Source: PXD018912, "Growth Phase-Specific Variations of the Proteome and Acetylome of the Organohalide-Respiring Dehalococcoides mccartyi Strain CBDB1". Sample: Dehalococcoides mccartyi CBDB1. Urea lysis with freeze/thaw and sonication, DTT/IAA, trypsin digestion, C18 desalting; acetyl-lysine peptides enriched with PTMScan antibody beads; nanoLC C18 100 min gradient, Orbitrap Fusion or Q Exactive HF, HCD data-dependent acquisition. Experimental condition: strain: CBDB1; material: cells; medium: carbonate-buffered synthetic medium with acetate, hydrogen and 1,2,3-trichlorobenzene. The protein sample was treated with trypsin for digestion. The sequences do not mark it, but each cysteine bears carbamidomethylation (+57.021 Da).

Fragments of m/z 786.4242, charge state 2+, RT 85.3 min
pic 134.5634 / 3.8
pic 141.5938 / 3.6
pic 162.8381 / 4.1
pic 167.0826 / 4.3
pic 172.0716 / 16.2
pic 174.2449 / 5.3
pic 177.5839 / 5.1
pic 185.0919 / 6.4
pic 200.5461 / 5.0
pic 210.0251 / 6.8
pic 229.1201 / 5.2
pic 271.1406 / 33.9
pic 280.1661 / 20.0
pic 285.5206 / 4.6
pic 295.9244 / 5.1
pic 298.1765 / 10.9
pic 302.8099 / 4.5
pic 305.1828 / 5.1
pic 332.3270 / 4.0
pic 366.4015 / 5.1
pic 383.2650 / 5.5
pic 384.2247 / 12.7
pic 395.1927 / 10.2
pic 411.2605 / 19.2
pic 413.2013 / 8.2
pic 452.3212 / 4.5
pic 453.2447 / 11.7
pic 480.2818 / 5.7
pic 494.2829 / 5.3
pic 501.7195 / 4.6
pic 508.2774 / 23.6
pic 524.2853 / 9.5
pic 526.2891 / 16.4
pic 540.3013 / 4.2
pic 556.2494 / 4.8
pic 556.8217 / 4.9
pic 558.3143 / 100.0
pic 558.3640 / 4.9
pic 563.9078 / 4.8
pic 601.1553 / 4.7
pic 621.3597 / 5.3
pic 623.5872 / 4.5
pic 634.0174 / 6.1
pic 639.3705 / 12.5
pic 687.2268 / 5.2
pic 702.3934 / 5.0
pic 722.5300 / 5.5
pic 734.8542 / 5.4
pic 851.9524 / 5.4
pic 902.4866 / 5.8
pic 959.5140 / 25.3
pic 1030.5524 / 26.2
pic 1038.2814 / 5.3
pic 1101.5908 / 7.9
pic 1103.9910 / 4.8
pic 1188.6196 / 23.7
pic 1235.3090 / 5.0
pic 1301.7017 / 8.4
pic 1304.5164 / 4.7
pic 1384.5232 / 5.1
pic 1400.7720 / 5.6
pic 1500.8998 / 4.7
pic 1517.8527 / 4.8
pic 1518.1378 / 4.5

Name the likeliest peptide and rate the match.
(carb)-QVISAAGDGAVAALSAK [90%]

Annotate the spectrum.
b1	172.0716
b2	271.1406
y3	305.1828
b3	384.2247
b4-H2O	453.2447
b5-H2O	524.2853
y10	902.4866
y11	959.5140
y12	1030.5524
y13	1101.5908
y14	1188.6196
y15	1301.7017
y16	1400.7720